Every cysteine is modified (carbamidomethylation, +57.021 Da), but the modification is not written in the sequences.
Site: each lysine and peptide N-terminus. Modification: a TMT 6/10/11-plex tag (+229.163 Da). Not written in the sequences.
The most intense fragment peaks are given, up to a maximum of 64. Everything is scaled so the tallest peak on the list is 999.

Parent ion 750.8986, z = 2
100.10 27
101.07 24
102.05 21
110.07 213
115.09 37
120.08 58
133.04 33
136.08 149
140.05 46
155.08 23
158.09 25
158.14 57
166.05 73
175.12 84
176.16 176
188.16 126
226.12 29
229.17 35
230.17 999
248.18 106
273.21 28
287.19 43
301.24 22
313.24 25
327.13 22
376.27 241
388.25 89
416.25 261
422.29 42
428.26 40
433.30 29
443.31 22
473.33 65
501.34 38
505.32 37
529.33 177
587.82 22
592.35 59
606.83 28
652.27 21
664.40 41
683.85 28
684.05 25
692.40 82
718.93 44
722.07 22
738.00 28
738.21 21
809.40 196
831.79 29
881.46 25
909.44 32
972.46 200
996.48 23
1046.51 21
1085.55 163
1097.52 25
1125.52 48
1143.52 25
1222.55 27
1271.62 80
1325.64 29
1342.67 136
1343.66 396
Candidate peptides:
  WLYGCSEK [99%]
Modified residues: only the fixed ones | Calculated monoisotopic mass: 1499.7848 Da | Precursor mass error: -1.5 ppm | Share of listed intensity explained: 54% | Bond coverage: 6 of 7 | Observed mass: 1499.783 Da
Fragment matches: 376.27 [y1+] | 505.32 [y2+] | 592.35 [y3+] | 809.40 [y5+] | 972.46 [y6+] | 1085.55 [y7+] | 416.25 [b1+] | 529.33 [b2+] | 692.40 [b3+] | 909.44 [b5+] | 996.48 [b6+] | 1125.52 [b7+] | 388.25 [a1+] | 501.34 [a2+] | 664.40 [a3+] | 881.46 [a5+] | 1097.52 [a7+] | 102.05 [Imm-E] | 133.04 [Imm-C(cam)] | 136.08 [Imm-Y] | 230.17 [tag ion]

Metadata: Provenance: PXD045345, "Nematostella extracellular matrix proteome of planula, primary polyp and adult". Source organism: Nematostella vectensis. Sample conditions: material: decellularized mesoglea (extracellular matrix). Cleavage enzyme: trypsin. The data come from Q Exactive.